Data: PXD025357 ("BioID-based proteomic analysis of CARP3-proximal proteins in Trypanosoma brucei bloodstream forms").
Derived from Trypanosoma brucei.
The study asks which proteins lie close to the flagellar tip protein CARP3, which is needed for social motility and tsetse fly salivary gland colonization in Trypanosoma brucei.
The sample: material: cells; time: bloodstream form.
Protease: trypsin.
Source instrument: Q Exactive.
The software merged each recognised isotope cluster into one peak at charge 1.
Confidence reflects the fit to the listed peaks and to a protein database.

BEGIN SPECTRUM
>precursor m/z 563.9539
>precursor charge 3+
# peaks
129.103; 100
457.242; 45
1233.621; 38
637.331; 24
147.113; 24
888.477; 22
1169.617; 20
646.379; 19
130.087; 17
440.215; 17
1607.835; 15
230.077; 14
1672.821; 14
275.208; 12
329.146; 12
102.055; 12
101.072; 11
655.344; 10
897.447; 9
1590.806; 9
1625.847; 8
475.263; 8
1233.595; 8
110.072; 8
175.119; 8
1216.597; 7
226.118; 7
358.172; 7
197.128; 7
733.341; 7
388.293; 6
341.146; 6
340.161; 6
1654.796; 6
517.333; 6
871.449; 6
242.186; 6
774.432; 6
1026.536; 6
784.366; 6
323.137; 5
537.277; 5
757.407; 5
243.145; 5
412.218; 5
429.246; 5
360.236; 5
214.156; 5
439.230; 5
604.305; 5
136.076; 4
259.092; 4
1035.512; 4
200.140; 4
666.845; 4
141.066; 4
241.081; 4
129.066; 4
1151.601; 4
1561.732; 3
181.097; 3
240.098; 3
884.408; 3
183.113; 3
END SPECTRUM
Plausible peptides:
1. KNDVPTM[Oxidation]NQEELKK (confident)
Chemical formula: C70H120N20O26S
Calculated mass: 1688.8403 Da
Mass error: -0.3 ppm
Cleavages seen: 11 of 13
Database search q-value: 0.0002
Species: Trypanosoma brucei
Measured neutral mass: 1688.840 Da
Fragment assignments: Imm-Q = 101.072 | Imm-E = 102.055 | y1-H2O = 129.103 | y1-NH3 = 130.087 | y1 = 147.113 | internal-VP = 197.128 | b2-NH3 = 226.118 | internal-ND = 230.077 | internal-EE-H2O = 241.081 | internal-LK = 242.186 | b2 = 243.145 | internal-EE = 259.092 | y2 = 275.208 | internal-NDV = 329.146 | b3-H2O = 340.161 | b3-NH3 = 341.146 | b3 = 358.172 | y3 = 388.293 | a4 = 429.246 | b4-H2O = 439.230 | b4-NH3 = 440.215 | b4 = 457.242 | y4 = 517.333 | b6-H2O = 637.331 | y5 = 646.379 | b6 = 655.344 | y11^2 = 666.845 | y6-NH3 = 757.407 | y6 = 774.432 | b7-H2O = 784.366 | y7-NH3 = 871.449 | y7 = 888.477 | y8 = 1035.512 | y10-CH4SO = 1169.617 | y10-NH3 = 1216.597 | y10 = 1233.621